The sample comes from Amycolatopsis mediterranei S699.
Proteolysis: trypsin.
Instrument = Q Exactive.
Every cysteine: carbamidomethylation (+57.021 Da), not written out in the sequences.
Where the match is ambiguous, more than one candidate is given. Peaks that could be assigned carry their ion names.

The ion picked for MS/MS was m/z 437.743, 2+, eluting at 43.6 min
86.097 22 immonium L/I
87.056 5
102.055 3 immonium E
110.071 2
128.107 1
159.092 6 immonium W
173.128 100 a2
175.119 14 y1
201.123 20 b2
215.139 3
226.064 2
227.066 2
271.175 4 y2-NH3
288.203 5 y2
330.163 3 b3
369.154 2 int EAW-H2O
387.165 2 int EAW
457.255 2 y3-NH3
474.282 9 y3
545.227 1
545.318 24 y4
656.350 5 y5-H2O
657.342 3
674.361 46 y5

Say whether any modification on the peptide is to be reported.
The answer is no.

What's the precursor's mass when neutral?
Multiplying (m/z − 1.00728) by 2 gives a neutral mass of 873.471 Da.

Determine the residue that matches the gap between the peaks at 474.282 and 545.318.
The gap is 71.036, which matches alanine (A), residue mass 71.037.

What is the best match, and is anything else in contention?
{"SLEAWLR": "99%"}

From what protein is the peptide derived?
nicotinamidase (RAM_39660, A0A9R0P536), residues 115 to 121.

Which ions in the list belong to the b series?
b2 and b3.

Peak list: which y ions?
y1, y2, y3, y4 and y5.

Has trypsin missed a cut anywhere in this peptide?
Count: 0.